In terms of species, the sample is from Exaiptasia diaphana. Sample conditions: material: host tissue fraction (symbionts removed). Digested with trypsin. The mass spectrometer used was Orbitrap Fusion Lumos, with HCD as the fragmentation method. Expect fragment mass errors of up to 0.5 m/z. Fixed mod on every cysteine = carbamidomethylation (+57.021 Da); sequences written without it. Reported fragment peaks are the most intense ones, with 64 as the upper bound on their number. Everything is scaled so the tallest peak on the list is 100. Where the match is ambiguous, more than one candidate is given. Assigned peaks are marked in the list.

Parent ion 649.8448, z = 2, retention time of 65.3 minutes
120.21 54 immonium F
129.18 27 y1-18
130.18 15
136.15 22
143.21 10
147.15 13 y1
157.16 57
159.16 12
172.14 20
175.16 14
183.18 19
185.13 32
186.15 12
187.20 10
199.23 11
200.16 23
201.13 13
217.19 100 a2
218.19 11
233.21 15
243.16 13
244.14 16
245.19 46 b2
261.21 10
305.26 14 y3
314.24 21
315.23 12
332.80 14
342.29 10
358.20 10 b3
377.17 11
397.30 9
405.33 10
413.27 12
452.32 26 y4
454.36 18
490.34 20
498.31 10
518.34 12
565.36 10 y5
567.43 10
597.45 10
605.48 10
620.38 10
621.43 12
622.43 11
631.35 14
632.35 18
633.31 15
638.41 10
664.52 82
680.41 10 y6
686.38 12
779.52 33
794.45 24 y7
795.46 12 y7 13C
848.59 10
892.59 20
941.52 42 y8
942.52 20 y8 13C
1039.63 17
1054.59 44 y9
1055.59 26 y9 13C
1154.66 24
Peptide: MIIFNDIFTGK (99%)
Chemical formula: C61H95N13O16S
Error: +0.8 ppm
Explained intensity: 37%
Bonds covered: 8 of 10
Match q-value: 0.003
Organism: Exaiptasia diaphana